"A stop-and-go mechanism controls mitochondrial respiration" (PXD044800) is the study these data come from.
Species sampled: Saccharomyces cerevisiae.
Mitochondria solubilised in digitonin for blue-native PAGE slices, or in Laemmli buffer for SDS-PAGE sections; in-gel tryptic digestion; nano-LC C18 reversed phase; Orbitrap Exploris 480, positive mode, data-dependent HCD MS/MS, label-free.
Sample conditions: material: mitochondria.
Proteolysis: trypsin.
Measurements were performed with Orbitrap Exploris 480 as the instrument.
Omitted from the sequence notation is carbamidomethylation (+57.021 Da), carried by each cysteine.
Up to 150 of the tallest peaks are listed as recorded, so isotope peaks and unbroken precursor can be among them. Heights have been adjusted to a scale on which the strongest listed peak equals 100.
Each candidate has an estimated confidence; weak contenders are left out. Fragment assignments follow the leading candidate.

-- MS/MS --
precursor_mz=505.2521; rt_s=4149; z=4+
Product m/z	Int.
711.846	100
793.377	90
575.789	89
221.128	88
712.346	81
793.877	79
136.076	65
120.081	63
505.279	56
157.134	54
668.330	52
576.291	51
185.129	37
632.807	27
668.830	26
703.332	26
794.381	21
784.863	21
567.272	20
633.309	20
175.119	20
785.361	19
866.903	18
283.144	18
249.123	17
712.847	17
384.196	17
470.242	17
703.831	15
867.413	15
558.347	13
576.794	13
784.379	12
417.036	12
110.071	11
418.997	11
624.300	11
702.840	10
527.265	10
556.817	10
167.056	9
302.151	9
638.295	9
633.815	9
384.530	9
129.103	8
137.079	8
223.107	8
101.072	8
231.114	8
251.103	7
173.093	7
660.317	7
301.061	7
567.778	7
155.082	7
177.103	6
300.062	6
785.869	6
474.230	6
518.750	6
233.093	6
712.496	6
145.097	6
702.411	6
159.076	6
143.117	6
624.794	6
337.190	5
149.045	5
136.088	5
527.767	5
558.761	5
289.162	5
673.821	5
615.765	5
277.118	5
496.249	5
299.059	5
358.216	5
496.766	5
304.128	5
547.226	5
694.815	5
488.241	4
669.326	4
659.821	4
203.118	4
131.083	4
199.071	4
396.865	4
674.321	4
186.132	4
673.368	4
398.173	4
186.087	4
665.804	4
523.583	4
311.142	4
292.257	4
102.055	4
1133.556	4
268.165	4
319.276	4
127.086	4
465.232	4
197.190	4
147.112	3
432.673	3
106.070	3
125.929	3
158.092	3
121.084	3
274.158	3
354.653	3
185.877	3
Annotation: y1 175.119 | y2 289.162 | y4 558.347 | y5 673.368 | y5++ 337.190 | y7++ 470.242 | y8++ 527.265 | y9++ 575.789 | y9+++ 384.196 | y10++ 632.807 | y11++ 668.330 | y12++ 711.846 | y13++ 793.377 | y14++ 866.903 | b2 185.129 | y1-NH3 158.092 | y8-NH3++ 518.750 | y9-NH3 1133.556 | y9-NH3++ 567.272 | y10-NH3++ 624.300 | y11-NH3++ 659.821 | y12-H2O++ 702.840 | y12-NH3++ 703.332 | y13-H2O++ 784.379 | y13-NH3++ 784.863 | b3-H2O 268.165 | a2 157.134 | internal SA-CO 131.083 | internal AT-CO 145.097 | internal AT-H2O 155.082 | internal SA 159.076 | internal AT 173.093 | internal AN 186.087 | internal TF-CO 221.128 | internal YS-CO 223.107 | internal TF-H2O 231.114 | internal YS-H2O 233.093 | internal TF 249.123 | internal YS 251.103 | internal FYS 398.173 | immonium E 102.055 | immonium H 110.071 | immonium F 120.081 | immonium Y 136.076 | immonium F M+1 121.084 | immonium Y M+1 137.079 | b2 M+1 186.132 | y9+++ M+1 384.530 | y8++ M+1 527.767 | y9-NH3++ M+1 567.778 | y9++ M+1 576.291 | y9++ M+2 576.794 | y10++ M+1 633.309 | y10++ M+2 633.815 | y11-NH3++ M+1 660.317 | y11++ M+1 668.830 | y11++ M+2 669.326 | y12-NH3++ M+1 703.831 | y12++ M+1 712.346 | y12++ M+2 712.847 | y13-NH3++ M+1 785.361 | y13-NH3++ M+2 785.869 | y13++ M+1 793.877 | y13++ M+2 794.381
Call: LATFYSANPNHEDRINR
Certainty: almost certain, 99%
Calculated mass: 2016.9766 Da; Precursor mass error: +1.3 ppm; Explained intensity: 80%; Bond coverage: 13 of 16; Protein match: Small ribosomal subunit protein uS9m (MRPS9, P38120); Protein positions: 41-57; Neutral mass: 2016.979 Da